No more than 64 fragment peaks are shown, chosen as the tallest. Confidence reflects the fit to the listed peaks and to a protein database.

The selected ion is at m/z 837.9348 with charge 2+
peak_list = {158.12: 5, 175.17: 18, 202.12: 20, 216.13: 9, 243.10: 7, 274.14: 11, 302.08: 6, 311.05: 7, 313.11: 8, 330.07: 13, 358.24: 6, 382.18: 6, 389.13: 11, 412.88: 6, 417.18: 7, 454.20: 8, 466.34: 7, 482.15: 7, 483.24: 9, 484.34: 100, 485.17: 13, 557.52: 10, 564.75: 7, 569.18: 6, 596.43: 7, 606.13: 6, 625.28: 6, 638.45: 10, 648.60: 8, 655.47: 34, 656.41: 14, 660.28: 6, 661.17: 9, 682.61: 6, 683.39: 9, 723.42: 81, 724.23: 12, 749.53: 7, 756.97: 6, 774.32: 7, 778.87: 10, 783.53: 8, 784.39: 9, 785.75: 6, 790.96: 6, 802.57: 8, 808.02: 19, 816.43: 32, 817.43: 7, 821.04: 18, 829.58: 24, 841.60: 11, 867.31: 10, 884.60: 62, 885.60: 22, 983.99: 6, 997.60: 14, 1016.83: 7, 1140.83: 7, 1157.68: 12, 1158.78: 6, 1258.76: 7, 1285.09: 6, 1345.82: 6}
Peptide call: SNQSTC(+57.02)ITQK(+43.01)PLVR (90%)
Modifications: carbamidomethylation on C6 and carbamylation on K10 | Elemental formula: C68H119N23O24S | Calculated mass: 1673.8519 Da | Precursor mass error: +1.9 ppm | Explained intensity: 51% | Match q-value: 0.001 | Neutral mass: 1673.855 Da | Order not fixed by the main ion series: S1-N2, P11-L12
Ion assignments:
- y1-NH3, 158.12
- y1, 175.17
- b2, 202.12
- y2, 274.14
- a3, 302.08
- b3-NH3, 313.11
- b3, 330.07
- a4, 389.13
- b4, 417.18
- y4-H2O, 466.34
- y4, 484.34
- y4 M+1, 485.17
- y5-NH3, 638.45
- y5, 655.47
- y5 M+1, 656.41
- b6-H2O, 660.28
- b6-NH3, 661.17
- b7-NH3, 774.32
- y6, 783.53
- y7, 884.60
- y7 M+1, 885.60
- y8, 997.60
- y9, 1157.68
- y9 M+1, 1158.78
- y10, 1258.76
- y11, 1345.82

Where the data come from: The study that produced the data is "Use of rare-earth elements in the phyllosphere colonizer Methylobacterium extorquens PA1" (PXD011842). The sample was obtained from Methylorubrum extorquens PA1. Sample conditions: strain: PA1; material: bacterial cells. For digestion, trypsin was used. Instrument: Orbitrap Fusion; fragmentation: HCD. Fragment m/z values are accurate only to about 0.5.